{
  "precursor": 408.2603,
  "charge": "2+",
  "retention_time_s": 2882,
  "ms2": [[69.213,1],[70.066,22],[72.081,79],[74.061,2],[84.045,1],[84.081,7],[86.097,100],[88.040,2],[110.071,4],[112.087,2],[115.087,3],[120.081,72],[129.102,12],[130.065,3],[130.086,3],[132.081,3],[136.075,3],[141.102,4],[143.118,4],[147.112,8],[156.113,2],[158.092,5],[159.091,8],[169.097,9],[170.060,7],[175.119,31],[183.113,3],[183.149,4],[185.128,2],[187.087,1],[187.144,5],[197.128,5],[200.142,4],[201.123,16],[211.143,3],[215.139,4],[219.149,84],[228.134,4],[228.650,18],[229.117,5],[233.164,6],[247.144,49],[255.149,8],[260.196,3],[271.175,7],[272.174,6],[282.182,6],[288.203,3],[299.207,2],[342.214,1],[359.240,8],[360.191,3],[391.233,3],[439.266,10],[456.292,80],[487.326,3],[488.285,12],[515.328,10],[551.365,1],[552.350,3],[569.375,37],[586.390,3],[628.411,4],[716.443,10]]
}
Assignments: imm(L/I) (86.097) | a(2)+ (219.149) | y(4)+ (456.292) | imm(V) (72.081) | imm(F) (120.081) | b(2)+ (247.144) | y(5)+ (569.375) | y(1)+ (175.119) | imm(P) (70.066) | y(4)++ (228.650) | y(6)+ (716.443) | b(4)-H2O+ (439.266) | int. PA (169.097) | y(3)+ (359.240) | y(2)-NH3+ (271.175) | int. LPA (282.182) | y(1)-NH3+ (158.092) | int. PA-CO (141.102) | int. LP-CO (183.149) | y(2)+ (288.203) | int. LP (211.143) | y(5)-NH3+ (552.350) | int. AL (185.128) | imm(R-NH3) (112.087) | b(3)-H2O+ (342.214)
Leading candidate: VFLPALR - 0.99
Modifications: none | Monoisotopic mass: 814.5065 Da | Precursor error: -0.6 ppm | Explained intensity: 78% | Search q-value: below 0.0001 | From protein: Uncharacterized protein (PHATRDRAFT_44887, B7FW07) | Position in protein: 528-534 | Protein's organism: Phaeodactylum tricornutum | Neutral mass: 814.506 Da

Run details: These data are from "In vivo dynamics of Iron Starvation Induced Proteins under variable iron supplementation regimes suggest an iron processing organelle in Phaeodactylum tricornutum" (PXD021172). The sample originates from Phaeodactylum tricornutum. Recorded for this sample: material: cells. Protease used: trypsin. Acquisition was done on Q Exactive Plus.